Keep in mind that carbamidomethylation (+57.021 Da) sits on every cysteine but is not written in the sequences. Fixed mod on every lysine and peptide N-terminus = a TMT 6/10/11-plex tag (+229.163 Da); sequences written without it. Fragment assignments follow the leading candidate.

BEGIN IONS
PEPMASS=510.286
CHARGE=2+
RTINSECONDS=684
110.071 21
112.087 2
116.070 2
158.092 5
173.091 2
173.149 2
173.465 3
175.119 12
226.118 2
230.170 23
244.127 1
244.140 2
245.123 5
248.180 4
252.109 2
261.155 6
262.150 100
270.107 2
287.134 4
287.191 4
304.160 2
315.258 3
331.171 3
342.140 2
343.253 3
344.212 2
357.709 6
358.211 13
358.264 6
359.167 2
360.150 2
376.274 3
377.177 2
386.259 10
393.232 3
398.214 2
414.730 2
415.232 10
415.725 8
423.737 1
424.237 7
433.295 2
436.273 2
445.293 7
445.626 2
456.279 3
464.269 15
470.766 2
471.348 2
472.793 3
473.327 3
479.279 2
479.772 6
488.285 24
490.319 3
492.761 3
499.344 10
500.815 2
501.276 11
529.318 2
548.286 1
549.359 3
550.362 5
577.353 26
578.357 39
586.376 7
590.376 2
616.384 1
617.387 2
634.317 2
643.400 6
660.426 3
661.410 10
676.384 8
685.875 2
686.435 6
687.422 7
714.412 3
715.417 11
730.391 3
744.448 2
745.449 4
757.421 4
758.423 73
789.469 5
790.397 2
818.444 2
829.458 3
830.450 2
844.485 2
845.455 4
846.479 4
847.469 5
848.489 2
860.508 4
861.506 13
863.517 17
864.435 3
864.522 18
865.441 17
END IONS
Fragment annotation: 112.09 is Imm-R-NH3, 158.09 is y1-NH3, 175.12 is y1, 230.17 is cleaved tag, 244.14 is y2-H2O, 245.12 is y2-NH3, 262.15 is y2, 287.19 is b1, 358.26 is a2, 359.17 is y3-H2O, 360.15 is y3-NH3, 377.18 is y3, 386.26 is b2, 471.35 is a3, 499.34 is b3, 501.28 is precursor-H2O^2, 586.38 is b4, 634.32 is y6, 643.40 is b5, 758.42 is b6, 845.46 is b7
Suggested sequence: GVLSGN[Deamidated]SR
Assignment confidence: 0.99
Mods: deamidation on N6; Calculated monoisotopic mass: 1018.5610 Da; Intensity explained: 40%; Cleavages seen: 7 of 7; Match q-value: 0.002; Protein's organism: Chaetomium thermophilum; Precursor neutral mass: 1018.557 Da; Residues whose order the peaks leave open: none

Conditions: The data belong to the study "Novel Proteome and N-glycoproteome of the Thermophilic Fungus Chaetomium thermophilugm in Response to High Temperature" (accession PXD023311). This one is from Thermochaetoides thermophila. The sample: strain: CGMCC 3.17990; material: mycelium; medium: CCM medium; time: 3 days growth; temperature: 30, 50 and 55 °C mixed in one TMT set; fraction: 1. Proteolytic enzyme: trypsin. How were the spectra acquired? On Q Exactive Plus, using HCD.